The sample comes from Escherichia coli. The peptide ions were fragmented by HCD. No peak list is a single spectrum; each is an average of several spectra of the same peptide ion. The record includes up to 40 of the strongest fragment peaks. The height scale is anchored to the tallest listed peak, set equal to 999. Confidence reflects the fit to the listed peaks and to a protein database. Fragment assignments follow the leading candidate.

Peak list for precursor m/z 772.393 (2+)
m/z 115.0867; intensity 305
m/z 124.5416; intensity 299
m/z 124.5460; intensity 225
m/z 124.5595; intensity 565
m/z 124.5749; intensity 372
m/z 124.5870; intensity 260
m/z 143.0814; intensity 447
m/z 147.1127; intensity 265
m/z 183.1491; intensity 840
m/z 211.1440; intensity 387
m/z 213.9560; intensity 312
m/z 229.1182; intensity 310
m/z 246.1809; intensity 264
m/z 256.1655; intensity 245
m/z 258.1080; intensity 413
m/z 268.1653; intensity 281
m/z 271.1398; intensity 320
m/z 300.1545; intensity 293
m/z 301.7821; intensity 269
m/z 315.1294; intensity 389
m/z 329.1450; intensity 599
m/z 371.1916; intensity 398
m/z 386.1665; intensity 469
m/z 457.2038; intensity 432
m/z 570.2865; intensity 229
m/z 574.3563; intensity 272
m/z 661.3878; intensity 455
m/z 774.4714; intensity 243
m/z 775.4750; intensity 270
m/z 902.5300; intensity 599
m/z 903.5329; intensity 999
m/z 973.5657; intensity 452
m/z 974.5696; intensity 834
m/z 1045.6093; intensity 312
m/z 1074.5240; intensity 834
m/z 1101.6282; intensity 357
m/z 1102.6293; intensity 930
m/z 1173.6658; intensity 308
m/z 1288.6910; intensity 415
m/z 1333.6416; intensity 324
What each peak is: 183.1491 (a2) | 211.1440 (b2) | 268.1653 (b3) | 1074.5240 (y9) | 1333.6416 (y12)
Peptide: PLGTTPDEITAIC[+57.0215]R
Conf.: 60%
Not ruled out: nothing close